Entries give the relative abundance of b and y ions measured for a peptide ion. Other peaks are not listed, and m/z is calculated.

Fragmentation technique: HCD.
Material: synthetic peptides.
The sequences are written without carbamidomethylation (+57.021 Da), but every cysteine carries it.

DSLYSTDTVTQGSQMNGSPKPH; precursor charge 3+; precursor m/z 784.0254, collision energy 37
156.08 999 y1
203.07 288 b2
253.13 776 y2
316.15 263 b3
381.22 48 y3
478.28 398 y4
565.31 99 y5
622.33 129 y6
634.30 39 y12(2+)
667.29 35 b6
684.82 45 y13(2+)
736.37 209 y7
867.41 161 y8
892.92 35 y17(2+)
936.43 32 y18(2+)
995.47 38 y9
1082.50 130 y10
1139.53 320 y11
1267.58 41 y12
1368.63 145 y13

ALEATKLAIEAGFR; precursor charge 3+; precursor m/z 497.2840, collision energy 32
175.12 123 y1
185.13 565 b2
190.11 6 y3(2+)
225.63 17 y4(2+)
290.15 5 y5(2+)
314.17 93 b3
322.19 42 y2
346.69 9 y6(2+)
364.22 10 b7(2+)
379.21 320 y3
385.21 25 b4
399.74 6 b8(2+)
450.25 616 y4
486.26 26 b5
502.80 225 y9(2+)
553.32 150 y10(2+)
579.29 720 y5
588.84 249 y11(2+)
614.35 127 b6
653.36 630 y12(2+)
692.37 487 y6
709.90 45 y13(2+)
727.43 130 b7
763.41 999 y7
798.47 149 b8
876.49 792 y8
911.56 20 b9
1004.59 110 y9
1040.60 5 b10
1105.64 46 y10

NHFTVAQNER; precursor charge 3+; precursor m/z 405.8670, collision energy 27
175.12 259 y1
209.61 8 y3(2+)
252.11 511 b2
273.64 58 y4(2+)
300.15 10 b5(2+)
304.16 163 y2
309.15 61 y5(2+)
335.67 23 b6(2+)
399.18 366 b3
418.20 986 y3
500.23 967 b4
546.26 999 y4
599.29 388 b5
617.30 812 y5
670.33 157 b6
716.37 22 y6
798.39 11 b7